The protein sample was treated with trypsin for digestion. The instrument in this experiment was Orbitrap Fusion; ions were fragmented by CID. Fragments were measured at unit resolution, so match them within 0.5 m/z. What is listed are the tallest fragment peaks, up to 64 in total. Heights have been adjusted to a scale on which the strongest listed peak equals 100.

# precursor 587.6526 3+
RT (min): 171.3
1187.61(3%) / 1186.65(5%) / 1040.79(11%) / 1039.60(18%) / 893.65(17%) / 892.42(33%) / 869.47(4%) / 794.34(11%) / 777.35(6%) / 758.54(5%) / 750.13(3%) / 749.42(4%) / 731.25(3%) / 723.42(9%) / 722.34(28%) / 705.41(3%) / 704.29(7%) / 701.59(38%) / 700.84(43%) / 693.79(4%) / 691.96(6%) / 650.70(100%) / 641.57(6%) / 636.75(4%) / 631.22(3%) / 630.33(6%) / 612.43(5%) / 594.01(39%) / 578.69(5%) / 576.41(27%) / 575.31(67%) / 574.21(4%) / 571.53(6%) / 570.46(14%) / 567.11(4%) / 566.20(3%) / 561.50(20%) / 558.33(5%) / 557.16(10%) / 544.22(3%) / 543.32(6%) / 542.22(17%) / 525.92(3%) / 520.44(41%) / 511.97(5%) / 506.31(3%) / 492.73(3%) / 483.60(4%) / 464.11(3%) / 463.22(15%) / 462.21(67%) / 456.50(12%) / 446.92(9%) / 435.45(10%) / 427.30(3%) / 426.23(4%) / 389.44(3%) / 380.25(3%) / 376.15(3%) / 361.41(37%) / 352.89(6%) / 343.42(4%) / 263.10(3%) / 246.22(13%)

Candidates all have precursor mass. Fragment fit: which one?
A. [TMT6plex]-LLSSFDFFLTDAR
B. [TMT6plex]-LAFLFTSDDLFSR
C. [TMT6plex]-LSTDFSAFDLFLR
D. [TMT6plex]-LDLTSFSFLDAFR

Pick A, [TMT6plex]-LLSSFDFFLTDAR. For the b and y ions, the match counts are 17 for A, 3 for B, 3 for C and 2 for D.

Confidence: very high
What each peak is: b9^2+ 650.70, y5 575.31, y4 462.21, b10^2+ 700.84, b7^2+ 520.44, b8^2+ 594.01, y3 or y6^2+ 361.41, b6 892.42, y6 722.34, y5 M+1 576.41, b7 1039.60, y4 M+1 463.22, y2 246.22, b2 456.50, b7 M+1 1040.79, b12^2+ 794.34, y9-H2O^2+ or y5-H2O 557.16, y7^2+ 435.45, y6 M+1 723.42, b6^2+ 446.92, b4 630.33, b5 777.35, b11^2+ 758.54, b8 1186.65, b4-H2O 612.43, y7 869.47, y8^2+ 492.73, b4 M+1 631.22, b8 M+1 1187.61, y9^2+ 566.20